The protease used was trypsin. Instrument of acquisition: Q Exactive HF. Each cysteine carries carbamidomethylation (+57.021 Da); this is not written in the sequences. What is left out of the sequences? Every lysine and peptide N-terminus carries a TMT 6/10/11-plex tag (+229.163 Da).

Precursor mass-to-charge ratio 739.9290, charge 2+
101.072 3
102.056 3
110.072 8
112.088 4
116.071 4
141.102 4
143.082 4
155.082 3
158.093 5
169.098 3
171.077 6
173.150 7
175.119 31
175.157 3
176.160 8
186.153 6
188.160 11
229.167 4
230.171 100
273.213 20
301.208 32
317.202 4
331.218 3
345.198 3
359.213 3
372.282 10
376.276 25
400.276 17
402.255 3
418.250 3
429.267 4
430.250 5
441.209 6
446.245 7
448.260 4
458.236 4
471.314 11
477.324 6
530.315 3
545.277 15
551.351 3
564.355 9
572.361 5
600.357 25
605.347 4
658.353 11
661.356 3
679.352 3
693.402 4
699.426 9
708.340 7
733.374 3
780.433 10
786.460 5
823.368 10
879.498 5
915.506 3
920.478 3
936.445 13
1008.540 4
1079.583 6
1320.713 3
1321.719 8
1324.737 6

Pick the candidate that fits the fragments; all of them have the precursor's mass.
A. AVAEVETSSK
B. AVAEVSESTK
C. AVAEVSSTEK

Option B.

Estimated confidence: very high
Annotation: 102.056 -> imm E | 230.171 -> tag ion | 273.213 -> a1 | 301.208 -> b1 | 372.282 -> a2 | 376.276 -> y1 | 400.276 -> b2 | 471.314 -> b3 | 477.324 -> y2 | 564.355 -> y3 | 572.361 -> a4 | 600.357 -> b4 | 693.402 -> y4 | 699.426 -> b5 | 780.433 -> y5 | 786.460 -> b6 | 879.498 -> y6 | 915.506 -> b7 | 1008.540 -> y7 | 1079.583 -> y8